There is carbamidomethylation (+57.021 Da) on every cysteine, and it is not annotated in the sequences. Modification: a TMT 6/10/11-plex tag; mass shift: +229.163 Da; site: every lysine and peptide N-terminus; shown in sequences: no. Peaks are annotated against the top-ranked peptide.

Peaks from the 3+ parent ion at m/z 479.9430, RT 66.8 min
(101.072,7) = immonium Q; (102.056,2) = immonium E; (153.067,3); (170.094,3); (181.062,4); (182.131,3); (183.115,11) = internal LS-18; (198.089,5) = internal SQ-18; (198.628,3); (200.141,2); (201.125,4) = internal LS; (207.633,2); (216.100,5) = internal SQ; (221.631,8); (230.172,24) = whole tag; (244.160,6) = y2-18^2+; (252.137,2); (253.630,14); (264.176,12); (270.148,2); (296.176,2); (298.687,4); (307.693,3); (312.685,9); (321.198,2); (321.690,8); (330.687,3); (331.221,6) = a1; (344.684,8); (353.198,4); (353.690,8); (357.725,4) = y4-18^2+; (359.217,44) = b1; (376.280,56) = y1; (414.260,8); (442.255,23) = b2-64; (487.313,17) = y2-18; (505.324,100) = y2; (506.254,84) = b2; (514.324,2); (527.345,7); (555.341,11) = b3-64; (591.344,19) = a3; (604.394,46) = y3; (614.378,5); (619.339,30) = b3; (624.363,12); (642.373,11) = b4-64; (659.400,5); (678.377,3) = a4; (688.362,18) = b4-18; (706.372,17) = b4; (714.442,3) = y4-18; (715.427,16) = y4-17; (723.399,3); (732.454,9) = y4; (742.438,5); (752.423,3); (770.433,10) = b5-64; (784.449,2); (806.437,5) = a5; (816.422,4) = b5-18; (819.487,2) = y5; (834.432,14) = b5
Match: EM(ox)LSQVEK - confident
Mods: oxidation on M2; Chemical formula: C56[13C]8H110N12[15N]2O20S; Mass error: +8.4 ppm; Protein: Chemotaxis protein CheA (Dhaf_4155, B8FTS1); Protein positions: 108-115; Protein's organism: Desulfitobacterium hafniense; Stretches of unproven order: none

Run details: Origin (species): Desulfitobacterium hafniense DCB-2. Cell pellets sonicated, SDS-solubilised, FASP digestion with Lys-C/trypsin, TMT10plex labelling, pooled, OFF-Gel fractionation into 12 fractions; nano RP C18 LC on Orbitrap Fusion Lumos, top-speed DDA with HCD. Conditions of this sample: strain: DCB-2; material: cells; extract: OFF-Gel peptide fraction; fraction: 02. Digested with trypsin. The measurements used Orbitrap Fusion Lumos as the mass spectrometer and HCD for fragmentation.